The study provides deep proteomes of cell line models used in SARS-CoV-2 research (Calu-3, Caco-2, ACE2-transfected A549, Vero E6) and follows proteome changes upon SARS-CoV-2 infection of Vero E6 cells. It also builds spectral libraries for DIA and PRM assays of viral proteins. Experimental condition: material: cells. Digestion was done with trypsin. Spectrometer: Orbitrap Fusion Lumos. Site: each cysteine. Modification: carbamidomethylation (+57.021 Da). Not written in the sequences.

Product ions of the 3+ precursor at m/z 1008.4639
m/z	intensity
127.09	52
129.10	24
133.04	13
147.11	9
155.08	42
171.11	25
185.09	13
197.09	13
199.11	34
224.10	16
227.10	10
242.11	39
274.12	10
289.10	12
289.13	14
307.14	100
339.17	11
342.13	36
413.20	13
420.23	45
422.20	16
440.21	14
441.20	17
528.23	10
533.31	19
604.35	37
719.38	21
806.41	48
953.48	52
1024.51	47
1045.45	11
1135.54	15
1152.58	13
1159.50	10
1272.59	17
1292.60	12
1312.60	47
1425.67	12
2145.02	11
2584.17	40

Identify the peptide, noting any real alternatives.
GPSPTPEDVSMKEENLCQAFSDALLCK, probability 0.99

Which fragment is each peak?
307.14 y2, 953.48 y8, 127.09 a2, 806.41 y7, 1312.60 y11, 1024.51 y9, 420.23 y3, 155.08 b2, 2584.17 y22, 242.11 b3, 604.35 y5, 342.13 internal PED, 199.11 internal PT, 171.11 internal PT-CO, 129.10 y1-H2O, 719.38 y6, 533.31 y4, 441.20 internal PEDV, 224.10 b3-H2O, 422.20 b5-H2O, 1135.54 y10-NH3, 289.13 y2-H2O, 440.21 b5, 185.09 internal PS, 1152.58 y10, 133.04 Imm-C(cam), 289.10 internal CQ, 1292.60 y22 2+, 339.17 b4, 274.12 internal LC, 227.10 internal PE, 528.23 internal PEDVS, 147.11 y1

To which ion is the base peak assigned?
The peak at m/z 307.14 belongs to y2, i.e. the last 2 residues (CK), charge 1+.

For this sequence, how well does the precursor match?
Expected m/z 1008.4647; deviation -0.8 ppm.

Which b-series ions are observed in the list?
b2, b3, b4 and b5.